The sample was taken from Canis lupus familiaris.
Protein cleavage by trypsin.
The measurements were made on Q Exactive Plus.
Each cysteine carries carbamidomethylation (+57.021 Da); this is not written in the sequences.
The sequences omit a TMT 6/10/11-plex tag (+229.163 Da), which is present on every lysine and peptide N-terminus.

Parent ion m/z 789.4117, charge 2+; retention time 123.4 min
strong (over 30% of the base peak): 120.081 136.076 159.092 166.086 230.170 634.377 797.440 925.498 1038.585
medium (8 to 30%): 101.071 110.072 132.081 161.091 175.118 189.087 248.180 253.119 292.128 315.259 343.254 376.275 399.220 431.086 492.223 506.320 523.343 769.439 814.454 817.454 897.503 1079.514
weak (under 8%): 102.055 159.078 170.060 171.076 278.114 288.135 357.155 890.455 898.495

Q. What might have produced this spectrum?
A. IYQYQIWTSF
Assignment confidence: confident

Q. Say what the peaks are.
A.
101.071  immonium Q
120.081  immonium F
136.076  immonium Y
159.092  immonium W
161.091  TS-CO internal
166.086  y1
171.076  TS-H2O internal
189.087  TS internal
230.170  tag ion
253.119  y2
288.135  WT internal
292.128  YQ internal
315.259  a1
343.254  b1
506.320  b2
634.377  b3
797.440  b4
897.503  a5
925.498  b5
1038.585  b6